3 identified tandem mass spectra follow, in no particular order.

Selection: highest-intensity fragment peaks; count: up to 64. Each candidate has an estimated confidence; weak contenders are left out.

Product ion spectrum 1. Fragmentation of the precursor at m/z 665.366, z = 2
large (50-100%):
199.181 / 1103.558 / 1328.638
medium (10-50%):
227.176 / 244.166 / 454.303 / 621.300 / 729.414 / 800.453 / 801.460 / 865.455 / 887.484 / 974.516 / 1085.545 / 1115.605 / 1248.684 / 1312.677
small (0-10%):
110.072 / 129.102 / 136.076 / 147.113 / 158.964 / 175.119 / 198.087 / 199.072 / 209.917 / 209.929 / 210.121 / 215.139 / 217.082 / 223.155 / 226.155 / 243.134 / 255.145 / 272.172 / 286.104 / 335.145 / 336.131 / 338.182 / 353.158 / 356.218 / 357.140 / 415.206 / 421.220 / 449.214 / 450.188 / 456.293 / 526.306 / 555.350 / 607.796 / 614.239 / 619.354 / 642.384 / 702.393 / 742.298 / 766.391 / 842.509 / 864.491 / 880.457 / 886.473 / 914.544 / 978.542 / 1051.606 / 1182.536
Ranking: {"LIESSASSTPLPK": "99%"}
Modified residues: none
Calculated mass: 1328.7187 Da
Intensity explained: 55%
Interpreted peaks:
129.102: y1-H2O
147.113: y1
199.072: int ES-H2O
199.181: a2
215.139: int IE-CO
217.082: int ES
226.155: y2-H2O
227.176: b2
243.134: int IE
244.166: y2
356.218: b3
454.303: y4
555.350: y5
642.384: y6
729.414: y7
800.453: y8
887.484: y9
974.516: y10
1085.545: y11-H2O
1103.558: y11

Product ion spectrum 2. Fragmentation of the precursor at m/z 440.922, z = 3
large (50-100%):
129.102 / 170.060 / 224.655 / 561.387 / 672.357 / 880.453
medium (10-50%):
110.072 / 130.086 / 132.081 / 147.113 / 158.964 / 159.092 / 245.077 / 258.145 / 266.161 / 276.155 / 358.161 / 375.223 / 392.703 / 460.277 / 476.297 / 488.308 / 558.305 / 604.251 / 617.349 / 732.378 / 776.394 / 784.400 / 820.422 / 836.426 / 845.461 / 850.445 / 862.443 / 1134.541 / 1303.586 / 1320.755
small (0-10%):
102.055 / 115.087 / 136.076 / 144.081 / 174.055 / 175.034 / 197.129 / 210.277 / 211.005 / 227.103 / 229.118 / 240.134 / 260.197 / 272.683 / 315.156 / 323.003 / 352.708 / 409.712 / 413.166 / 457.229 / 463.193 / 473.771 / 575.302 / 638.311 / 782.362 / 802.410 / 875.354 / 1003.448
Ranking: {"HKPIIDELVEK": "99%"}
Modified residues: none
Calculated mass: 1319.7449 Da
Intensity explained: 32%
Interpreted peaks:
102.055: imm E
110.072: imm H
129.102: y1-H2O
130.086: y1-NH3
147.113: y1
258.145: y2-H2O
266.161: b2
276.155: y2
352.708: b6++
358.161: int IDE
375.223: y3
457.229: int DELV
473.771: b8++
476.297: b4
488.308: y4
617.349: y5
732.378: y6
845.461: y7
1320.755: parent

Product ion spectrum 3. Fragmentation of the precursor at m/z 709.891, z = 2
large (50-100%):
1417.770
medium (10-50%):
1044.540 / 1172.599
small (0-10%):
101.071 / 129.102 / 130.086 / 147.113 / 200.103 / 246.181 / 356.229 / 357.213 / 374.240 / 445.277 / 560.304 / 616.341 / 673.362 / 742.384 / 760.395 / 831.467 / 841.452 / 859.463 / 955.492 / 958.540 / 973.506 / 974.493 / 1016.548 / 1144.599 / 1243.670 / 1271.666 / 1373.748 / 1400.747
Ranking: {"RGTTSLGSVNAQVK selected as M+1": "90%"}
Modified residues: none
Calculated mass: 1416.7685 Da
Intensity explained: 91%
Interpreted peaks:
101.071: imm Q
129.102: y1-H2O
130.086: y1-NH3
147.113: y1
246.181: y2
356.229: y3-H2O
357.213: y3-NH3
374.240: y3
445.277: y4
616.341: b6
673.362: b7
742.384: b8-H2O
760.395: b8
831.467: a9
841.452: b9-H2O
859.463: b9
955.492: b10-H2O
973.506: b10
1016.548: a11
1044.540: b11
1144.599: a12
1172.599: b12
1243.670: y13-H2O
1271.666: b13
1417.770: parent

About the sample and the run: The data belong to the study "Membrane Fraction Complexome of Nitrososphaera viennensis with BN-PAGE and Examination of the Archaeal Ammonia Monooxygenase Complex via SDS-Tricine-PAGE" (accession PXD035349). Material from Nitrososphaera viennensis EN76 was analysed. Membrane fractions were isolated by ultracentrifugation, solubilised with DDM and separated by 3-12% BN-PAGE or 15% SDS-Tricine-PAGE. Gel bands were reduced, alkylated and digested with trypsin, chymotrypsin or GluC, then desalted on C18 StageTips. Analysis by nanoLC-MS/MS on a Q Exactive HF-X with HCD. The digestion used trypsin. Where isotope peaks gave a fragment's charge, it was converted to its singly charged m/z.